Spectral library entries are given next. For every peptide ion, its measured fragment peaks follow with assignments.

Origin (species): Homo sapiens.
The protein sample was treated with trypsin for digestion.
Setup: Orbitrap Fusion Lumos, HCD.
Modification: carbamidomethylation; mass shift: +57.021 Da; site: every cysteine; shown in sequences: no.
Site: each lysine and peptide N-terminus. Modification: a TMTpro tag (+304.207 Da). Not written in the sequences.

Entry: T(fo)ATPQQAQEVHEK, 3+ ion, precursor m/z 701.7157
606.3422|100 (b3)
717.4216|63 (y3)
580.3627|49 (y2)
451.3206|40 (y1)
831.4531|30 (b5)
359.2146|30 (y3++)
178.4073|30
1245.7404|20
226.1184|19 (PQ internal)
816.4897|18 (y4)
1247.7465|17
1030.5483|17 (b7)
110.0714|16 (imm. H)
354.1772|16 (PQQ internal)
959.5108|16 (b6)
975.0107|16
505.2947|14 (b2)
972.0036|14
515.7784|13
480.2599|13
974.0080|13
945.5321|12 (y5)
749.9048|12 (y10++ 13C)
305.2144|11 (cleaved tag)
749.4017|11 (y10++)
1287.6484|11 (b9)
230.1702|10
1387.7189|9 (b10 13C)
1498.7971|9 (y10 13C)
1144.6273|9 (y7)
1386.7159|9 (b10)
588.3315|8 (b3-H2O)
971.5045|8
644.8304|8
1073.5892|7 (y6)
258.1086|7 (QE internal)
1497.7954|7 (y10)
578.3470|7 (a3)
644.3289|7
434.2570|7 (b1)
200.1029|7 (QA internal)
696.0436|6 (p-NH3+++)
1244.7432|6
562.3522|6 (y2-H2O)
408.7493|6 (y4++)
1158.6058|6 (b8)
562.3149|6
425.2142|6 (PQQA internal)
416.2303|5
243.1451|5
267.1088|5 (HE internal)
115.0867|5
337.1506|5
963.4929|5
1056.5658|5 (y6-NH3)
827.4155|5
237.1344|5 (VH internal)
803.4583|5 (a5)
670.3904|4
553.2725|4 (PQQAQ internal)
329.1458|4 (AQE internal)
471.2548|4
762.8939|4
528.7874|4 (y6-NH3++)
Certainty: highly likely